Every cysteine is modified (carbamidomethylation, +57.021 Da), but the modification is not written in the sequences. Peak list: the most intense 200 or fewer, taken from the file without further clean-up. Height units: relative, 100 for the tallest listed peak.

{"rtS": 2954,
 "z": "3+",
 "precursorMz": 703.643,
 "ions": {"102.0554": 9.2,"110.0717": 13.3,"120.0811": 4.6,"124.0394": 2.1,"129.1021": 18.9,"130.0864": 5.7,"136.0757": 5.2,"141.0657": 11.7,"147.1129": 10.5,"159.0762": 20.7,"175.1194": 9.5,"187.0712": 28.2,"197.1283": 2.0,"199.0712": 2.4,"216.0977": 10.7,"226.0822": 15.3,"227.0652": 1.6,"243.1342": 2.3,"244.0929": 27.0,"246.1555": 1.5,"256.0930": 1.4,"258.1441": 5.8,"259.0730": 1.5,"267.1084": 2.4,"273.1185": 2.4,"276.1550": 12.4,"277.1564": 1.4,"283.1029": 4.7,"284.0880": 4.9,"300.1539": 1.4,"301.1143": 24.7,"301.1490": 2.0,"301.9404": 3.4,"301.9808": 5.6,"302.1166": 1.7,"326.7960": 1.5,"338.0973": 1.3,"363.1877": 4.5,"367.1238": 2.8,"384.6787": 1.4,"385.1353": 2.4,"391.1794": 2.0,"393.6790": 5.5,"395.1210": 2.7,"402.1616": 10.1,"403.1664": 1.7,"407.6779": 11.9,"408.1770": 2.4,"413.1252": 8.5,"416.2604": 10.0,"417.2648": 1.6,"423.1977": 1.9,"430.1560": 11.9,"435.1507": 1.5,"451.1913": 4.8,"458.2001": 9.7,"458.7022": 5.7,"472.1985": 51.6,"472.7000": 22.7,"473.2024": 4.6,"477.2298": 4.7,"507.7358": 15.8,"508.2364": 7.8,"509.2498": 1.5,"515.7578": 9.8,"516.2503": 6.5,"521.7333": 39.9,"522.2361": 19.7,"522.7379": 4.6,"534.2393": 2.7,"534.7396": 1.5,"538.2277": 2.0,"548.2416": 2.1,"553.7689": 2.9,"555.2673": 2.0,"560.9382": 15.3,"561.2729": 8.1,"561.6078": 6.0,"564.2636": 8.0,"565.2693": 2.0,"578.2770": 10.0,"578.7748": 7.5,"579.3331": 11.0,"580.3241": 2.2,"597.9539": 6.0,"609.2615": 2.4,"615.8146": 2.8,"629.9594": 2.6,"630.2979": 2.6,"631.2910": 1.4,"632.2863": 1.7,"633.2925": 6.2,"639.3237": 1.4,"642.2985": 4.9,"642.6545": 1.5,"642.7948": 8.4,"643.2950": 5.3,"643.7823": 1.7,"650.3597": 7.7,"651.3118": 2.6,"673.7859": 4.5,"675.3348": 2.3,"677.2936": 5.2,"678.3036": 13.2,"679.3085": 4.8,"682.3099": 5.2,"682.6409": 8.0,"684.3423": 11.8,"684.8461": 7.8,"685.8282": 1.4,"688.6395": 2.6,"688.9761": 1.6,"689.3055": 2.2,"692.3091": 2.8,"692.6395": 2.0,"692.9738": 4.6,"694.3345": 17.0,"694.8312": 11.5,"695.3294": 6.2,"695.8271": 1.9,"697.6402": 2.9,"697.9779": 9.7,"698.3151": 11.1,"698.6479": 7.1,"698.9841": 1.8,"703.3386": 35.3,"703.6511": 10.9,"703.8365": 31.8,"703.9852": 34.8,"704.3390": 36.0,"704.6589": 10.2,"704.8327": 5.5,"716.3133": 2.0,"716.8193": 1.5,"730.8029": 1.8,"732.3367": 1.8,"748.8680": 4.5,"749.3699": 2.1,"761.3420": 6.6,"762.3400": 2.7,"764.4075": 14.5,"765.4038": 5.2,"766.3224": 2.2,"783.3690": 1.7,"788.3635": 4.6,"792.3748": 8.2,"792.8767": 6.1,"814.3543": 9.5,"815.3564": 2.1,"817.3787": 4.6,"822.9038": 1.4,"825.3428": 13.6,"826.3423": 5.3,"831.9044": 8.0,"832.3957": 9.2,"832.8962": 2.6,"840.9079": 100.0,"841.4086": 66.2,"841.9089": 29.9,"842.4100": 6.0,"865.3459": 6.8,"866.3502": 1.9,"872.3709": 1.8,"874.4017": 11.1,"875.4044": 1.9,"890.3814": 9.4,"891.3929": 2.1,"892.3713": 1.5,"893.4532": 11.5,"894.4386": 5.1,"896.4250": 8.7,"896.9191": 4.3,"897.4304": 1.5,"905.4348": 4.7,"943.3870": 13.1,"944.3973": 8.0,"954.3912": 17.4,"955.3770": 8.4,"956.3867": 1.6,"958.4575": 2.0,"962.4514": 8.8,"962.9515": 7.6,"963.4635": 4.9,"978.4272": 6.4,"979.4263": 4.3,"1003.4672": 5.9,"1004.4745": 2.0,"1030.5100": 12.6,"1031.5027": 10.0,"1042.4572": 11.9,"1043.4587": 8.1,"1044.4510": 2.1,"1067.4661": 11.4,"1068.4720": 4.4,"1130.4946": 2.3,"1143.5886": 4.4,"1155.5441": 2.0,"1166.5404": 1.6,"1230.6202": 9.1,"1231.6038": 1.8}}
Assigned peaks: 147.1129 = y_1+ +K, 276.1550 = y_2+ +E, 363.1877 = y_3+ +S, 477.2298 = y_4+ +N, 564.2636 = y_5+ +S, 678.3036 = y_6+ +N, 825.3428 = y_7+ +M[+15.9949], 954.3912 = y_8+ +E, 1067.4661 = y_9+ +L, 534.2393 = y_9++, 1166.5404 = y_10+ +V, 548.2416 = b_5+, 677.2936 = b_6+ +E, 814.3543 = b_7+ +H, 407.6779 = b_7++, 943.3870 = b_8+ +E, 472.1985 = b_8++, 1042.4572 = b_9+ +V, 521.7333 = b_9++, 1155.5441 = b_10+ +L, 578.2770 = b_10++, 642.7948 = b_11++ +E, 716.3133 = b_12++ +M[+15.9949], 129.1021 = y_1-H2O+, 130.0864 = y_1-NH3+, 258.1441 = y_2-H2O+, 761.3420 = y_7-CH4SO+, 890.3814 = y_8-CH4SO+, 1003.4672 = y_9-CH4SO+, 197.1283 = a_2+, 682.3099 = precursor-CH4SO+++, 697.6402 = precursor-H2O+++, 697.9779 = precursor-NH3+++, 300.1539 = int(LAD), 102.0554 = immonium E, 110.0717 = immonium H, 277.1564 = y_2+ isotope, 408.1770 = b_7++ isotope, 472.7000 = b_8++ isotope, 473.2024 = b_8++ 2nd isotope, 522.2361 = b_9++ isotope, 522.7379 = b_9++ 2nd isotope, 534.7396 = y_9++ isotope, 565.2693 = y_5+ isotope, 578.7748 = b_10++ isotope, 643.2950 = b_11++ isotope, 679.3085 = y_6+ isotope, 682.6409 = precursor-CH4SO+++ isotope, 698.3151 = precursor-NH3+++ isotope, 698.6479 = precursor-NH3+++ 2nd isotope, 698.9841 = precursor-NH3+++ 3rd isotope, 716.8193 = b_12++ isotope, 762.3400 = y_7-CH4SO+ isotope, 815.3564 = b_7+ isotope, 826.3423 = y_7+ isotope, 944.3973 = b_8+ isotope, 1004.4745 = y_9-CH4SO+ isotope, 1043.4587 = b_9+ isotope, 1068.4720 = y_9+ isotope
Best candidate: [-17.0265]-QLADHEHEVLEM[+15.9949]NSNSEK [near certain, 99%]
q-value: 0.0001
Residues the ladder does not order: Q1-H5

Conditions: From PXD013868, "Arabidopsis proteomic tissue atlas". This one is from Arabidopsis thaliana. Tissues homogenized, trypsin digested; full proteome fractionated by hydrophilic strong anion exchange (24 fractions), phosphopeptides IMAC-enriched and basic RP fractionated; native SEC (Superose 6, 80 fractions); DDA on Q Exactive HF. Digestion enzyme: trypsin. The spectra come from Q Exactive HF, and fragmentation was by HCD.